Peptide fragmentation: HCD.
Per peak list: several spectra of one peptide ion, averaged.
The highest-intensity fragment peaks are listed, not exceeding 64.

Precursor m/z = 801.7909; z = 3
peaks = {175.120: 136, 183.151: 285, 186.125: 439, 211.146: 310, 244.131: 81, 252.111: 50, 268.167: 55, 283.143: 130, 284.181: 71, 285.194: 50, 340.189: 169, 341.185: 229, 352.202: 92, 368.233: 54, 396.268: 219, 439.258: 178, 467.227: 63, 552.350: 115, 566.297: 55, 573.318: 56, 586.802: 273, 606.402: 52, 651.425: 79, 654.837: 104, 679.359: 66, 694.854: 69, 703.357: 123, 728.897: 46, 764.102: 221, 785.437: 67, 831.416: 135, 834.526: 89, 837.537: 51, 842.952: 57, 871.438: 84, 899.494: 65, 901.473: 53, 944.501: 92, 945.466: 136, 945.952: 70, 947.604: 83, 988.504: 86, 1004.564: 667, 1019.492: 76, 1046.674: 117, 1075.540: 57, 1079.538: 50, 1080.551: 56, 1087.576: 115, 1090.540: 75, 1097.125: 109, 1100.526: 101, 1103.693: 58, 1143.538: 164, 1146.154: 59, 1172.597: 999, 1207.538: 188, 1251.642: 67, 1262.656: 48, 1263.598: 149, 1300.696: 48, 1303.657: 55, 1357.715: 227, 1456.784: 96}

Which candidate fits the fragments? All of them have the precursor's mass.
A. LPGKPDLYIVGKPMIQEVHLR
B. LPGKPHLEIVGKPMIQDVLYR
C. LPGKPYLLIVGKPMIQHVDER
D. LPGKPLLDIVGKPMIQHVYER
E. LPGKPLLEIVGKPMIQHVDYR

Choice D, LPGKPLLDIVGKPMIQHVYER.

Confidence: 99%
What each peak is:
175.120  y1
183.151  a2
186.125  int. GK
211.146  b2
268.167  b3
285.194  int. VGK
396.268  b4
439.258  int. PLLD
467.227  y3
552.350  b11^2+
566.297  y4
586.802  y9^2+
606.402  b6
679.359  y11^2+
703.357  y5
728.897  y12^2+
764.102  y20^3+
785.437  y13^2+
831.416  y6
842.952  y14^2+
899.494  y15^2+
944.501  y7
947.604  b9
1004.564  y17^2+
1046.674  b10
1075.540  y8
1097.125  y19^2+
1103.693  b11
1172.597  y9
1300.696  y10
1357.715  y11
1456.784  y12